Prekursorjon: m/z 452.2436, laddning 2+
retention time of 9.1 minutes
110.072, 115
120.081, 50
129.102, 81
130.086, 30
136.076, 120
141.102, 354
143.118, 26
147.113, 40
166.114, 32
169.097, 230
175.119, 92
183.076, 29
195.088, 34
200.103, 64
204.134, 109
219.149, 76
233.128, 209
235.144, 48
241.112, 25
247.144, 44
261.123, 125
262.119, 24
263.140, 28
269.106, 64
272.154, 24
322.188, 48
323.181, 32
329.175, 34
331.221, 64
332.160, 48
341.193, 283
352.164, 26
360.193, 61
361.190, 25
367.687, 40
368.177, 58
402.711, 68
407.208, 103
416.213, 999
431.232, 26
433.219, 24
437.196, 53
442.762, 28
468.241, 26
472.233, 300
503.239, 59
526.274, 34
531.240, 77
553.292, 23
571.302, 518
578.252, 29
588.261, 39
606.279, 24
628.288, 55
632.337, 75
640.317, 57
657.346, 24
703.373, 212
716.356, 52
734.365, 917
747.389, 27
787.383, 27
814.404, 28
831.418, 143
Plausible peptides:
1) VFNPDRR	strong
Modifications: none
Elemental formula: C39H62N14O11
Calculated monoisotopic mass: 902.4722 Da
Precursor error: +0.4 ppm
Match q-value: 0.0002
Source protein: Nitroreductase (Amuc_1440, B2UKY9)
Location: 20-26
Residues the ladder does not order: P4-D5
Labelled peaks:
175.119	y1
331.221	y2
272.154	y4^2
657.346	y5
329.175	y5^2
402.711	y6^2
247.144	b2
361.190	b3
526.274	y4-17
640.317	y5-17
787.383	y6-17
219.149	a2
120.081	imm F

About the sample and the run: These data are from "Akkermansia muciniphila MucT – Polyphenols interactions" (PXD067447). Species: Akkermansia muciniphila ATCC BAA-835. Conditions of this sample: strain: MucT (ATCC BAA-835); material: cells; medium: basal medium; treatment: vehicle control; time: 12 h. Digested with trypsin. The fragmentation method was HCD, and the measurements were made on Orbitrap Exploris 480.